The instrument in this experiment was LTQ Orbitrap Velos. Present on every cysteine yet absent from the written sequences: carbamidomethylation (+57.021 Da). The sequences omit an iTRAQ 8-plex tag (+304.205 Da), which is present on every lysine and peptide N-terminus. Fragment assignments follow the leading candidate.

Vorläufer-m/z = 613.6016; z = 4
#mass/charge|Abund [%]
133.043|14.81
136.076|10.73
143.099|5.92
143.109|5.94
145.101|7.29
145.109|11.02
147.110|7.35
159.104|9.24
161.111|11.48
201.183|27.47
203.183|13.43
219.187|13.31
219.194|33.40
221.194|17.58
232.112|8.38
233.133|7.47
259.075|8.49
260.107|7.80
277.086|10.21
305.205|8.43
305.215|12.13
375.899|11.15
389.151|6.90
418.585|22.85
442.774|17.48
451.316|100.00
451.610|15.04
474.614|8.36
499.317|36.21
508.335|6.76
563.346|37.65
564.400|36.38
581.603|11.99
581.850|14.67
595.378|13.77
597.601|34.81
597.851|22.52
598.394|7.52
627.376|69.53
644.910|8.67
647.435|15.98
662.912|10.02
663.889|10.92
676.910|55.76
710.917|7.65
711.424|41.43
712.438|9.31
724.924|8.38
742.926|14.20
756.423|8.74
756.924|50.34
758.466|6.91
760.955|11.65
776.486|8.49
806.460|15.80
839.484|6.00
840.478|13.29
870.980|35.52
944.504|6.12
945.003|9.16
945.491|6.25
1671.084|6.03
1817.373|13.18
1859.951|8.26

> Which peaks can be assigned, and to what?
133.043: imm(C(cam))
232.112: int VC-CO
259.075: int EM(+15.99)-H2O
260.107: int VC
277.086: int EM(+15.99)
305.215: cleaved tag
389.151: int CVE
442.774: b2++
451.316: y1+
499.317: b3++
563.346: b4++
564.400: y2+
597.601: precursor-CH4SO++++
597.851: precursor-CH4SO++++ iso1
627.376: b5++
647.435: y3-CH4SO+
676.910: b6++
756.924: b7++
776.486: y4-CH4SO+
806.460: b8++
840.478: y4+
870.980: b9++
944.504: b10++
945.003: b10++ iso1
945.491: b10++ iso2

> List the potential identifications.
M(+15.99)KLQQVCVEM(+15.99)IK (99%)

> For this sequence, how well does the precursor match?
m/z (calc) = 613.6030; error = -2.2 ppm.

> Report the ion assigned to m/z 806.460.
The peak at m/z 806.460 comes from b8++, that is, the first 8 residues (MKLQQVCV), charge 2+.